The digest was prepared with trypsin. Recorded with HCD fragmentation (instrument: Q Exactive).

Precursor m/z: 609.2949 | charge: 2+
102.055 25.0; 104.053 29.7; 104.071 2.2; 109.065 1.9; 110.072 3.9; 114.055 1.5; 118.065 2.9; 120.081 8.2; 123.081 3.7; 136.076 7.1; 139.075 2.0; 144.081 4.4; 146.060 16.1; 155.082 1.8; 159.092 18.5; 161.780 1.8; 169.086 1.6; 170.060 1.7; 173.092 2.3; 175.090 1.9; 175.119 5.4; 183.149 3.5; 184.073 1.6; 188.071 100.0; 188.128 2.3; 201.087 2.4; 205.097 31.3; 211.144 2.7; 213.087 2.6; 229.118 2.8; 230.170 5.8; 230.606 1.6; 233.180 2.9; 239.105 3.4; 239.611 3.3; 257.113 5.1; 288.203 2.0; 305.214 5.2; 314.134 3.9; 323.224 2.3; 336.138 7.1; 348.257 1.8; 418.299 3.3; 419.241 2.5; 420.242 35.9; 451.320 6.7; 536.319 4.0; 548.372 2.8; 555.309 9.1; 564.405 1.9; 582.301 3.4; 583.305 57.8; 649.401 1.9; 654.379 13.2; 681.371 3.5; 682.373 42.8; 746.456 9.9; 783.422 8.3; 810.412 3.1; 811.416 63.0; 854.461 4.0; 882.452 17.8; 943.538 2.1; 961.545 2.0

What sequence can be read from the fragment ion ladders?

The 2+ precursor ion, m/z 609.2949, has neutral mass 1216.575 Da.

From the N-terminus, the b series, with one proton (1.007) as its origin:
b1 420.242: +419.235 = D with the terminal +304.21
b2 583.305: +163.063 = Y
b3 682.373: +99.068 = V
b4 811.416: +129.043 = E
b5 882.452: +71.036 = A
From the final b ion to the whole peptide (MH+ minus water): 317.12 = a gap consistent with M + W

Together the steps give [TMTpro]-DYVEA[317.12 Da], with each open stretch written as its mass.

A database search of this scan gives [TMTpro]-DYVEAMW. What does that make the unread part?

317.12: MW, 317.120 by calculation
Calculated mass 1216.576 Da; observed 1216.575 Da.

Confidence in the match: firm, 98%
Fragment ions: 205.097 [y1], 336.138 [y2], 420.242 [b1], 583.305 [b2], 682.373 [b3], 811.416 [b4], 882.452 [b5], 555.309 [a2], 654.379 [a3], 783.422 [a4], 854.461 [a5], 173.092 [internal-EA-CO], 201.087 [internal-EA], 229.118 [internal-VE], 102.055 [imm(E)], 104.053 [imm(M)], 136.076 [imm(Y)], 159.092 [imm(W)], 305.214 [whole tag]